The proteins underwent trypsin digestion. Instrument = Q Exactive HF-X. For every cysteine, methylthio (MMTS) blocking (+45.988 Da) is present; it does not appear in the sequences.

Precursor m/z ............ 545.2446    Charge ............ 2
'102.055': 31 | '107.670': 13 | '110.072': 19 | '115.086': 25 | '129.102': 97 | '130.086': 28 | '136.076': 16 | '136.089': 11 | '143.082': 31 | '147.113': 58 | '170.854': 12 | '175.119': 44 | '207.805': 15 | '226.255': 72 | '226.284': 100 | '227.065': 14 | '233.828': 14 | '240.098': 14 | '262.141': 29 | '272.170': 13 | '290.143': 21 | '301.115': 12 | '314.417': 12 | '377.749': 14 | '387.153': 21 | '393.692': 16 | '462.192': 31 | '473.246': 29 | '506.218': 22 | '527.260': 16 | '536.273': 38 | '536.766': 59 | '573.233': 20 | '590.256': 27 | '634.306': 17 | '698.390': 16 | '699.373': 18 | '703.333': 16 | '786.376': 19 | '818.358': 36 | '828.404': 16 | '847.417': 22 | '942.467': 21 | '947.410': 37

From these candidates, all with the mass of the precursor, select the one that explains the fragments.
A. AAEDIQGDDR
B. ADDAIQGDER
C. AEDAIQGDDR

A, i.e. AAEDIQGDDR. b and y ions matched: 9 for A, 1 for B and 6 for C.

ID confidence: 0.99
Marked peaks: y1 at 175.119; y8 at 947.410; y7 at 818.358; imm(E) at 102.055; y4 at 462.192; b2 at 143.082; y5 at 590.256; a2 at 115.086; b4 at 387.153; y2 at 290.143; y5-NH3 at 573.233; y6 at 703.333; internal QGD at 301.115